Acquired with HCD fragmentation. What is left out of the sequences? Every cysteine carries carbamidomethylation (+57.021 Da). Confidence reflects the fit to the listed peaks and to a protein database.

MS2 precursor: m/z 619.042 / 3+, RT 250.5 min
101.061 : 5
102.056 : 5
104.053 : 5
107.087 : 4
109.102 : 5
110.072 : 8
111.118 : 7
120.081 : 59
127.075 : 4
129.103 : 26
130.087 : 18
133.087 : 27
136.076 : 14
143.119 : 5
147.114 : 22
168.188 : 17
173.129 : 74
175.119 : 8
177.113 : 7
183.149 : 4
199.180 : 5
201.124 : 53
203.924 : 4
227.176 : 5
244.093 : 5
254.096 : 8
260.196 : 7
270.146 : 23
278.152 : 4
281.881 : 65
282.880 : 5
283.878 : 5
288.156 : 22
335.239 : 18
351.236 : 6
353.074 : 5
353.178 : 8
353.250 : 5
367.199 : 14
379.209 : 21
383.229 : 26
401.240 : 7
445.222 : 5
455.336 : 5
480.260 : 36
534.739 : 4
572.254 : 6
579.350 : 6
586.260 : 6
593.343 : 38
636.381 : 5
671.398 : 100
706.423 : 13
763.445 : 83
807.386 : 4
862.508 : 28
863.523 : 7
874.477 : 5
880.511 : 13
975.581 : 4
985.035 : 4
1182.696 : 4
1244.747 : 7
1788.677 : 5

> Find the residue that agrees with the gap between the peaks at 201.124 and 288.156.
The residue mass of serine (S) is 87.032, which matches the gap of 87.032.

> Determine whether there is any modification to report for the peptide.
None to report.

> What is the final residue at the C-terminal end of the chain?
The residue is arginine (R).

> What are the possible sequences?
- SLSLLPPTALVGLITFGR: 99%

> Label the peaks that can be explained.
175.119 [y1], 379.209 [y3], 480.260 [y4], 593.343 [y5], 706.423 [y6], 763.445 [y7], 862.508 [y8], 975.581 [y9], 1244.747 [y12], 671.398 [y13^2], 201.124 [b2], 288.156 [b3], 401.240 [b4], 880.511 [b9], 270.146 [b3-18], 383.229 [b4-18], 173.129 [a2], 199.180 [internal LL-28], 227.176 [internal LL], 367.199 [internal PPTA], 579.350 [internal PPTALV], 120.081 [immonium F]

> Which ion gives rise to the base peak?
m/z 671.398 corresponds to y13^2, i.e. the last 13 residues (PPTALVGLITFGR), charge 2+.

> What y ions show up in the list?
y1, y3, y4, y5, y6, y7, y8, y9, y12 and y13.